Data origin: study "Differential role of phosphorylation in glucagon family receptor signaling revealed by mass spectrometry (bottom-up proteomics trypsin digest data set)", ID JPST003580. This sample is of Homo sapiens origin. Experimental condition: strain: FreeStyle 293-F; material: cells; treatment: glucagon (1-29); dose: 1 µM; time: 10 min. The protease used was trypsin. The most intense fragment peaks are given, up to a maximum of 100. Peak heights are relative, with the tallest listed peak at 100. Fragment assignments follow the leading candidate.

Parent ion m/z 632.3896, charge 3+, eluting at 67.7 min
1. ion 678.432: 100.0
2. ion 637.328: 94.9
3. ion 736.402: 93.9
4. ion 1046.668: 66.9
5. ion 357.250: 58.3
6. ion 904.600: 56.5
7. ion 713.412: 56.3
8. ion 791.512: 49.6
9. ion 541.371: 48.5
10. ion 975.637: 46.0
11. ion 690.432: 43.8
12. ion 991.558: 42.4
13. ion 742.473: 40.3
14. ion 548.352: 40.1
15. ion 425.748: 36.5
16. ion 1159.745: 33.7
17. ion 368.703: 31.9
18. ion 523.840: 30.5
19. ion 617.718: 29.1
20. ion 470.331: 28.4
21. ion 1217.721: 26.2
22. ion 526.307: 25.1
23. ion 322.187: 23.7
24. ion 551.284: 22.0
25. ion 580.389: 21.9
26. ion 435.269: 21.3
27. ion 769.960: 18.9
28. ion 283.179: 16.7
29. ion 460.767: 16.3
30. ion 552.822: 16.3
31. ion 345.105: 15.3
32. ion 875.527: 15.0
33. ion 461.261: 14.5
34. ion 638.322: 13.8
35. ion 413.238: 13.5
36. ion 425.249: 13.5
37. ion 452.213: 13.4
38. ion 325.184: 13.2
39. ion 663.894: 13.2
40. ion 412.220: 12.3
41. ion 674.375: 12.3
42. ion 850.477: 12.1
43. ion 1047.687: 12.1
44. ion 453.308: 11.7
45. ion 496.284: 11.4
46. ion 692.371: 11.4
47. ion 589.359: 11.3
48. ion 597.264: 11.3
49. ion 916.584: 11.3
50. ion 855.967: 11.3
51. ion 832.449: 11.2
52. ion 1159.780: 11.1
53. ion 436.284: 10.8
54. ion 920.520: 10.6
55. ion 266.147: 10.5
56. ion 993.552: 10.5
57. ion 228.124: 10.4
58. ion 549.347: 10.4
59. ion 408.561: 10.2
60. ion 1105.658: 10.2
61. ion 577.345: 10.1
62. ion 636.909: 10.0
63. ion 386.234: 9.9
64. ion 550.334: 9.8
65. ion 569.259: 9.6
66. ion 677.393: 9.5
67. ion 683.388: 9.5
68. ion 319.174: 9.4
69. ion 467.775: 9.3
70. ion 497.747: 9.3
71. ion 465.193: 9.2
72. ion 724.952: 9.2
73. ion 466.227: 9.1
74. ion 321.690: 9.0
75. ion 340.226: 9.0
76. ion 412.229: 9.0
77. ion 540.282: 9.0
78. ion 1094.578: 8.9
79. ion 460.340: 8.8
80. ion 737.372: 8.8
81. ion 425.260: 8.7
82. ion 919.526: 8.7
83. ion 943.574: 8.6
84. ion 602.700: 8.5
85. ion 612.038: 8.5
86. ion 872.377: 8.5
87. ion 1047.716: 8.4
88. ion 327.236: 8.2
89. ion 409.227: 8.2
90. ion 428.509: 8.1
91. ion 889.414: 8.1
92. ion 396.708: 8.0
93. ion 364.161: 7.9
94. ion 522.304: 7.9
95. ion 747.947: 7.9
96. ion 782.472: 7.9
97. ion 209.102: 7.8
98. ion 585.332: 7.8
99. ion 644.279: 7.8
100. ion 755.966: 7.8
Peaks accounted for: y(6) at 678.432, b(5) at 637.328, b(6) at 736.402, y(10) at 1046.668, y(3) at 357.250, y(8) at 904.600, b(13)²⁺ at 713.412, y(7) at 791.512, y(5) at 541.371, y(9) at 975.637, b(9) at 991.558, y(14)²⁺ at 742.473, y(11) at 1159.745, b(6)²⁺ at 368.703, y(10)²⁺ at 523.840, y(4) at 470.331, b(11) at 1217.721, internal LHA at 322.187, internal PEPQV at 551.284, y(11)²⁺ at 580.389, internal ALLH at 435.269, b(14)²⁺ at 769.960, b(2) at 283.179, b(8)²⁺ at 460.767, b(10)²⁺ at 552.822, b(7)²⁺ at 425.249, internal PEPQ at 452.213, b(3) at 412.220, y(4)-NH3 at 453.308, b(9)²⁺ at 496.284, b(7)-NH3 at 832.449, b(8) at 920.520, b(2)-NH3 at 266.147, b(5)²⁺ at 319.174, y(3)-NH3 at 340.226, internal HA at 209.102
Best hit: [+57.0215]-KPEPQVLAALLHALPLK (prob. 0.55); alternatively KPE[+57.0215]PQVLAALLHALPLK (prob. 0.05)
Measured neutral mass: 1894.147 Da